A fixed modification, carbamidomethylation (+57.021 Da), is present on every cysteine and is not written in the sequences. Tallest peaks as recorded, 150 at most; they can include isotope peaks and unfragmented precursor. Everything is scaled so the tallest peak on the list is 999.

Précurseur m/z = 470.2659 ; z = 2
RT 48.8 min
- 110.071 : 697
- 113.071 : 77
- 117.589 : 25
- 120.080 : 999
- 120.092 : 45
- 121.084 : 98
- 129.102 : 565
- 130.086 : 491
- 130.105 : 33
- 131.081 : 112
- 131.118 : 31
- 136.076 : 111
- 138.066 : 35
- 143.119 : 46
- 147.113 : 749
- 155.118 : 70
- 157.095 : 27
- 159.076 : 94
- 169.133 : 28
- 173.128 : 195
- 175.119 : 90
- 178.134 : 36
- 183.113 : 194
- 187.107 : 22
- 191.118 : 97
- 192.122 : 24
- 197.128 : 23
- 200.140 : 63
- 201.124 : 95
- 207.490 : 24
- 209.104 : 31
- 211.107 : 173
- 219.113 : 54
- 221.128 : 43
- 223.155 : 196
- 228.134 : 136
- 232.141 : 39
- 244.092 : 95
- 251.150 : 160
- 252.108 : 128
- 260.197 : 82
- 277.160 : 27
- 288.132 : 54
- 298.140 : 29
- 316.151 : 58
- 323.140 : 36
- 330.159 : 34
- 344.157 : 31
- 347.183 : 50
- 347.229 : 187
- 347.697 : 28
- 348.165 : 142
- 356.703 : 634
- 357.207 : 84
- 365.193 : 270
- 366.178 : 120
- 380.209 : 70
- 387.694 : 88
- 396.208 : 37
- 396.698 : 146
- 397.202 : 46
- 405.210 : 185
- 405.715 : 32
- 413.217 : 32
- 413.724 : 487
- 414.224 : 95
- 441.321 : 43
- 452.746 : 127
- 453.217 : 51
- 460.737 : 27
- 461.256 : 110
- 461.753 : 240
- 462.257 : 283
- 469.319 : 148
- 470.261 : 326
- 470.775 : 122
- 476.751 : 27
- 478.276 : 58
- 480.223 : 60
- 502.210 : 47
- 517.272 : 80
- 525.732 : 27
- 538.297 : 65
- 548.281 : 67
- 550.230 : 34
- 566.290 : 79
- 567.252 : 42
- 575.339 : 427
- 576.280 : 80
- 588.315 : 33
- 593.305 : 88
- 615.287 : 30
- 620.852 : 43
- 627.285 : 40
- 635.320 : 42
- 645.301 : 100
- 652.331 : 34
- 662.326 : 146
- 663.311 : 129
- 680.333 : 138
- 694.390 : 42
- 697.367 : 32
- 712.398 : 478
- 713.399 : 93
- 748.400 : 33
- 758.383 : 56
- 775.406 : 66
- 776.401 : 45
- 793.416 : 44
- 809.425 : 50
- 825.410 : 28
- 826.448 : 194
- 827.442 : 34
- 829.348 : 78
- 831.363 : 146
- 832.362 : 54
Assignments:
147.113,y_1
260.197,y_2
347.229,y_3
462.257,y_4
575.339,y_5
712.398,y_6
356.703,y_6^2
826.448,y_7
413.724,y_7^2
228.134,b_2
365.193,b_3
478.276,b_4
593.305,b_5
680.333,b_6
793.416,b_7
129.102,y_1-H2O
130.086,y_1-NH3
694.390,y_6-H2O
347.697,y_6-H2O^2
405.210,y_7-NH3^2
211.107,b_2-NH3
347.183,b_3-H2O
348.165,b_3-NH3
576.280,b_5-NH3
662.326,b_6-H2O
663.311,b_6-NH3
775.406,b_7-H2O
200.140,a_2
461.256,precursor-H2O^2
461.753,precursor-NH3^2
173.128,int SL-CO
183.113,int SL-H2O
201.124,int SL
223.155,int HL-CO
251.150,int HL
252.108,int NH
298.140,int LDS-H2O
316.151,int LDS
366.178,int HLD
480.223,int NHLD
110.071,imm H
130.105,y_1-H2O iso1
357.207,y_6^2 iso1
405.715,y_7-NH3^2 iso1
414.224,y_7^2 iso1
713.399,y_6 iso1
Peptide matches:
- LNHLDSLK: confident
Formula: C41H70N12O13
Monoisotopic mass: 938.5185 Da
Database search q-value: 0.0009
Peptide ends: one end was not made by the enzyme
Residues whose order the peaks leave open: none

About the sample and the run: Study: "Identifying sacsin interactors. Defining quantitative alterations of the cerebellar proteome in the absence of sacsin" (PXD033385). Species listed for the study: Homo sapiens and Mus musculus. Cleaved with trypsin. Fragmentation was done with HCD.